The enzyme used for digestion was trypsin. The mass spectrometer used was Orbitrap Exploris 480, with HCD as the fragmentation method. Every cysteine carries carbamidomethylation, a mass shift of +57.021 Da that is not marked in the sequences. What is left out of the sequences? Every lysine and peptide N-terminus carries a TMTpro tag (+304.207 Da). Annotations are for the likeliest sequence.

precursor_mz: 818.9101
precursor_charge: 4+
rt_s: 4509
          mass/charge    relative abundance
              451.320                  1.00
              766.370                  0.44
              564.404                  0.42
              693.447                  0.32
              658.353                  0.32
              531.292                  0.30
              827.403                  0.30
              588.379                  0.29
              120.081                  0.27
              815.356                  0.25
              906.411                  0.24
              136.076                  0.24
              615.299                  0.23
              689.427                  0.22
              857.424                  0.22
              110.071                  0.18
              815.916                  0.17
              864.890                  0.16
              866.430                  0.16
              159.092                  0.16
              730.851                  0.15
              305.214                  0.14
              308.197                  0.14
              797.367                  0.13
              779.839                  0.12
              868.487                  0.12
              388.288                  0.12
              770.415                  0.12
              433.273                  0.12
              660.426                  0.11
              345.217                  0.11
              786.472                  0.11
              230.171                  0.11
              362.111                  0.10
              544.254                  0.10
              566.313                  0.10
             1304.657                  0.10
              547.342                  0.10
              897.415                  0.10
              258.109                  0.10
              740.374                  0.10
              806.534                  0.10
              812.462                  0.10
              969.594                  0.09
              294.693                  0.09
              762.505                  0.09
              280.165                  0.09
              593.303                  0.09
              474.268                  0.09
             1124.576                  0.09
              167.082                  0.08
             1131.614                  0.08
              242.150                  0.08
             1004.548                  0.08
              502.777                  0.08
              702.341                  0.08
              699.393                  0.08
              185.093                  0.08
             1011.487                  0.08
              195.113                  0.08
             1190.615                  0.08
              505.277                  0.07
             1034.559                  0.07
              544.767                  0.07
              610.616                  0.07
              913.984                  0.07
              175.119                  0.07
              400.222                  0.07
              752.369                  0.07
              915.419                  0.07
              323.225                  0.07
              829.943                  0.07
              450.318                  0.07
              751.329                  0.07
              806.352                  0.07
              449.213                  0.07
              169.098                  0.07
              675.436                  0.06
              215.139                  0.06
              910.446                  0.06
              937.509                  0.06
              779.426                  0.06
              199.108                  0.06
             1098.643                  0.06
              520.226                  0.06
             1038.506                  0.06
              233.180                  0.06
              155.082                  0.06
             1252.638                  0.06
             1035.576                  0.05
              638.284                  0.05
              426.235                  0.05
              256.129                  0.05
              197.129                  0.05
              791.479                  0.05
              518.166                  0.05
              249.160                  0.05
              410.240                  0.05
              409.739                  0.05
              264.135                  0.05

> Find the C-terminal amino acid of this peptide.
Arginine (R).

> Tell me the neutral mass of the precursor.
3271.611 Da; that is (m/z − 1.00728) times 4.

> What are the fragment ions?
175.119 -> y_1 +R; 474.268 -> y_4 +PTT; 658.353 -> y_6 +PS; 868.487 -> y_8 +PI; 615.299 -> y_11^2 +PPS(ph); 433.273 -> b_1 +Q; 593.303 -> b_2 +C; 740.374 -> b_3 +F; 827.403 -> b_4 +S; 1011.487 -> b_6 +PS; 1124.576 -> b_7 +L; 1252.638 -> b_8 +Q; 426.235 -> y_8-NH3^2; 937.509 -> y_9-H3PO4; 1034.559 -> y_10-H3PO4; 1131.614 -> y_11-H3PO4; 566.313 -> y_11-H3PO4^2; 120.081 -> immonium F; 305.214 -> tag ion

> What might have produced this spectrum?
QCFSPSLQSFVSSNGLPPS(ph)PIPSPTTR
Chance of being right: 90%
Lower-ranked matches: -

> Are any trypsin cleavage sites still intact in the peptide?
Zero missed sites.

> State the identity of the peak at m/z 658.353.
The annotation at m/z 658.353 is y_6, which stands for the last 6 residues (PSPTTR), charge 1+.

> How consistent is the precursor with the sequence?
Error in ppm: +6.2 (calculated m/z 818.9050).